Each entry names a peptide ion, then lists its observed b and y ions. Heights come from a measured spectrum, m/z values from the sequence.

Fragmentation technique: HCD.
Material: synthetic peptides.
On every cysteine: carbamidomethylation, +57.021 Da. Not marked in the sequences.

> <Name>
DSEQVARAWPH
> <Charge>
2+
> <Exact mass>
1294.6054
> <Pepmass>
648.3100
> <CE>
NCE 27
#mz, Rel. Int., label
156.077, 2900, y1
203.066, 300, b2
253.130, 10000, y2
332.109, 400, b3
393.691, 100, b7 2+
418.730, 100, y7 2+
429.209, 400, b8 2+
439.209, 500, y3
460.167, 900, b4
482.759, 700, y8 2+
510.246, 200, y4
522.249, 600, b9 2+
547.281, 900, y9 2+
570.775, 800, b10 2+
590.797, 2000, y10 2+
666.347, 600, y5
737.384, 1700, y6
786.374, 400, b7
836.453, 1100, y7
857.411, 1500, b8
964.511, 600, y8
1043.490, 8198, b9
1140.543, 200, b10

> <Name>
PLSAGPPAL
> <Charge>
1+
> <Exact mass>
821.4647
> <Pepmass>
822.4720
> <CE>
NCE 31
#mz, Rel. Int., label
211.144, 500, b2
298.176, 700, b3
300.192, 1200, y3
369.213, 300, b4
397.245, 10000, y4
426.235, 400, b5
454.266, 1899, y5
523.287, 900, b6
525.303, 300, y6
612.335, 600, y7
691.377, 1100, b8

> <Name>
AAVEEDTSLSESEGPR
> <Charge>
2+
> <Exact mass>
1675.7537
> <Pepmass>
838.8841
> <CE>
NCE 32
#mz, Rel. Int., label
143.081, 2100, b2
175.119, 400, y1
242.150, 3899, b3
272.172, 700, y2
329.193, 4800, y3
371.193, 1700, b4
458.236, 800, y4
500.235, 600, b5
545.268, 3899, y5
615.262, 600, b6
674.310, 2700, y6
716.310, 400, b7
761.342, 10000, y7
803.342, 200, b8
874.427, 5000, y8
961.458, 6899, y9
1062.506, 6001, y10
1177.533, 7100, y11
1306.576, 6201, y12
1435.618, 4800, y13
1534.687, 400, y14

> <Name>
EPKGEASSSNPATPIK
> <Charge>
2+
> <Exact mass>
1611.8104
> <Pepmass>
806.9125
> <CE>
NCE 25
#mz, Rel. Int., label
357.250, 4375, y3
458.297, 625, y4
626.387, 1250, y6
693.865, 8125, y14 2+
742.391, 10000, y15 2+
914.494, 1250, y9
1001.526, 1250, y10
1072.563, 1250, y11
1256.575, 1250, b13
1258.627, 1875, y13

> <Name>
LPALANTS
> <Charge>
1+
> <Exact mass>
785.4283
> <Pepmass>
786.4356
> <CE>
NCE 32
#mz, Rel. Int., label
207.098, 300, y2
211.144, 2100, b2
282.181, 10000, b3
321.140, 200, y3
392.178, 200, y4
395.265, 2800, b4
466.302, 2500, b5
505.262, 400, y5
580.345, 1300, b6
673.352, 1700, y7
681.393, 600, b7

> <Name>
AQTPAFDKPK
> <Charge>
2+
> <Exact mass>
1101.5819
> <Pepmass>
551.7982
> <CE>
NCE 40
#mz, Rel. Int., label
147.113, 800, y1
200.103, 10000, b2
244.166, 4700, y2
301.151, 1899, b3
372.261, 2500, y3
401.727, 1801, y7 2+
452.250, 300, y8 2+
487.287, 1100, y4
634.356, 2200, y5
705.393, 2600, y6
802.446, 4600, y7
903.493, 1200, y8

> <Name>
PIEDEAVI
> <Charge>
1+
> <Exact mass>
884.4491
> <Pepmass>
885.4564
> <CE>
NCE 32
#mz, Rel. Int., label
132.102, 100, y1
211.144, 4399, b2
231.170, 300, y2
340.187, 6299, b3
455.214, 8701, b4
584.256, 5200, b5
655.293, 10000, b6
754.362, 1700, b7

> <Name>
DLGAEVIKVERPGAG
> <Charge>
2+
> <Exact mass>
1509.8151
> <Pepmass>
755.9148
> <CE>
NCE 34
#mz, Rel. Int., label
229.118, 3301, b2
286.140, 6899, b3
301.151, 1700, y4
357.177, 5200, b4
407.233, 1000, y8 2+
457.252, 2000, y5
463.775, 600, y9 2+
486.219, 4800, b5
513.309, 1200, y10 2+
577.830, 1200, y11 2+
585.288, 2700, b6
586.294, 3701, y6
605.843, 400, b11 2+
613.349, 900, y12 2+
641.859, 3000, y13 2+
685.363, 6499, y7
698.401, 1801, y14 2+
813.458, 10000, y8
925.535, 400, b9
926.542, 8599, y9
1025.610, 3701, y10
1054.578, 100, b10
1154.653, 2400, y11
1210.679, 300, b11
1225.690, 500, y12
1282.711, 1300, y13